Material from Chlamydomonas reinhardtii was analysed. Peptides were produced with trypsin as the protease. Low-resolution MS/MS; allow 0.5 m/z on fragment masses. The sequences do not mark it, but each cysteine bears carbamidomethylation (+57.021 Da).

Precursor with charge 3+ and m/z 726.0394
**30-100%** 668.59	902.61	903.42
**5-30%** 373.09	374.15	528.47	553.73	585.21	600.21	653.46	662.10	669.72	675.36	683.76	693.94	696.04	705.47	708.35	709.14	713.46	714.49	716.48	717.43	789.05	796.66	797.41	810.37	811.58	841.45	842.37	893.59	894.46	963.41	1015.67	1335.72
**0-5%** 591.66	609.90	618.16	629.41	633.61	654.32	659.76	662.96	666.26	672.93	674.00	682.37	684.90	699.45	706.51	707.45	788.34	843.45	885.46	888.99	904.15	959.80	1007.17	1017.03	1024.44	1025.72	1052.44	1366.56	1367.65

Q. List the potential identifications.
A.
  TRGVGELKPGENQPQPDPEK (very strong)

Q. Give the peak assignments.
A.
373.09	y3
374.15	y3+i
553.73	b11-H2O²⁺
585.21	y5
600.21	b6
668.59	y12²⁺
683.76	b13²⁺
713.46	b7 or y6
789.05	y14²⁺
796.66	b15²⁺
810.37	y7
841.45	b8
842.37	b8+i
893.59	b17-H2O²⁺
902.61	b17²⁺
1015.67	b19²⁺
1052.44	y9
1335.72	y12
1366.56	b13
1367.65	b13+i

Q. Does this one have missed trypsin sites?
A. 1 (after R2).